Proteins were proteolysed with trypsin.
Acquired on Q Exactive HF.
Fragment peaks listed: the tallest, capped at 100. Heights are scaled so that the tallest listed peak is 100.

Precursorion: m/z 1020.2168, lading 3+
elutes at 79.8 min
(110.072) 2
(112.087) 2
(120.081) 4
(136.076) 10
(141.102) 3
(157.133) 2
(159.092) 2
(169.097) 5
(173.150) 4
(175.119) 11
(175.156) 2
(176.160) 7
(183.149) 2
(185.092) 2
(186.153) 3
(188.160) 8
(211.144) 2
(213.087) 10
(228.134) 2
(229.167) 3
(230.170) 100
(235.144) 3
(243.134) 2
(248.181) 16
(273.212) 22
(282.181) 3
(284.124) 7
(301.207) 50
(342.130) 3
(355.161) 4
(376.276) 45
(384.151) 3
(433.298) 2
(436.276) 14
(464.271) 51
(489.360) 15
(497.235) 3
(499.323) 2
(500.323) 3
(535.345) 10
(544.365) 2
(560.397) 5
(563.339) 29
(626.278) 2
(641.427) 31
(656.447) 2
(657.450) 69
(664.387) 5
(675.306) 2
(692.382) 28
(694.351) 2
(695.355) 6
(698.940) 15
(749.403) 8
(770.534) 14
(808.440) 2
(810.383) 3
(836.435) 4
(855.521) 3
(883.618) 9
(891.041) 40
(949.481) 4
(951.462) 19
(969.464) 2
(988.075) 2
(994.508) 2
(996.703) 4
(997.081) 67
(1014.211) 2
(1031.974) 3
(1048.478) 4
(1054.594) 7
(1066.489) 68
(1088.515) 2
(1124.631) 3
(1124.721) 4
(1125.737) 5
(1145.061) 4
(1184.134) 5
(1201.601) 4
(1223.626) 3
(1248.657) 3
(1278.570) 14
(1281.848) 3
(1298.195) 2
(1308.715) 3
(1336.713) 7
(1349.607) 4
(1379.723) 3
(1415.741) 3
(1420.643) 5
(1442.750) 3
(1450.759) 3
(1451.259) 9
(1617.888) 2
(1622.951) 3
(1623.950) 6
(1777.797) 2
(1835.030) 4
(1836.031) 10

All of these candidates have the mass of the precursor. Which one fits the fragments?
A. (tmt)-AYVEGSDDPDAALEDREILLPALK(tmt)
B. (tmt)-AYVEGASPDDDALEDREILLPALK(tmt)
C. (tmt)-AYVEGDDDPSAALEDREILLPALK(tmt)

A fits best.

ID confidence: very high, 99%
Fragment annotation: [(230.170, "tag ion"), (657.450, "y4"), (1066.489, "b8"), (997.081, "y16++"), (464.271, "b2"), (301.207, "b1"), (376.276, "y1"), (891.041, "y14++"), (641.427, "y9++"), (563.339, "b3"), (692.382, "b4"), (273.212, "a1"), (951.462, "b7"), (489.360, "y2"), (698.940, "y10++"), (1278.570, "b10"), (436.276, "a2"), (770.534, "y5"), (136.076, "Y immonium"), (535.345, "a3"), (213.087, "internal DP"), (883.618, "y6"), (749.403, "b5"), (1054.594, "y17++"), (284.124, "internal PDA"), (560.397, "y3"), (1125.737, "y8"), (1420.643, "b12"), (169.097, "internal PA"), (1184.134, "y20++"), (664.387, "a4"), (996.703, "y7"), (1201.601, "b20++"), (355.161, "internal PDAA"), (836.435, "b6"), (1145.061, "b19++"), (1048.478, "b8-H2O"), (1349.607, "b11"), (141.102, "internal PA-CO"), (1248.657, "y21++"), (1031.974, "b17++"), (1379.723, "y23++"), (1281.848, "y9"), (855.521, "y13++"), (282.181, "internal LPA"), (211.144, "internal LP"), (988.075, "y16-H2O++"), (808.440, "a6"), (183.149, "internal LP-CO"), (1298.195, "y22++"), (112.087, "R-NH3 immonium"), (1777.797, "b15"), (243.134, "internal LE"), (1088.515, "b18++"), (185.092, "internal DP-CO"), (1014.211, "prec-H2O+++")]